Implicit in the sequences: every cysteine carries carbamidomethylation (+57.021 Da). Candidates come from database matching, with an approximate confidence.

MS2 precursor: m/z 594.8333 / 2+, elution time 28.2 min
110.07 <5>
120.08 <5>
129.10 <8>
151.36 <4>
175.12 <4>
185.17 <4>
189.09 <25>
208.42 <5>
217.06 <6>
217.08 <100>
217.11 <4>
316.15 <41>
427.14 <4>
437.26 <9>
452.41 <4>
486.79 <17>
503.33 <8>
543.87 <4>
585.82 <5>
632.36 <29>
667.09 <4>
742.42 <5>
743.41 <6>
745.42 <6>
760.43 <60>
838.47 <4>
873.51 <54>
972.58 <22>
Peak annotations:
m/z 129.10: y1-H2O
m/z 189.09: a2
m/z 217.08: b2
m/z 316.15: b3
m/z 437.26: y7²⁺
m/z 486.79: y8²⁺
m/z 503.33: y4
m/z 585.82: parent-H2O²⁺
m/z 742.42: y6-H2O
m/z 743.41: y6-NH3
m/z 760.43: y6
m/z 873.51: y7
m/z 972.58: y8
Sequence: SEVLQESIRK
Chance of being right: 99%
Also possible: none
Calculated monoisotopic mass: 1187.6510 Da | Mass error: +0.9 ppm | Matched intensity: 80% | Cleavages seen: 4 of 9 | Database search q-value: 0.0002 | Protein: Syndetin (VPS50, Q96JG6) | Organism: Homo sapiens | Residues whose order the peaks leave open: S1-E2, Q5-E6, S7-K10

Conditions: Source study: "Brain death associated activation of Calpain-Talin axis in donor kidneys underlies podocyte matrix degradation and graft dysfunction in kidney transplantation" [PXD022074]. Taxonomy: Homo sapiens. Sample conditions: run type: fraction series; material: kidney cortex biopsy, pooled; fraction: gel slice 07. Cleavage enzyme: trypsin. Data acquired on Q Exactive HF.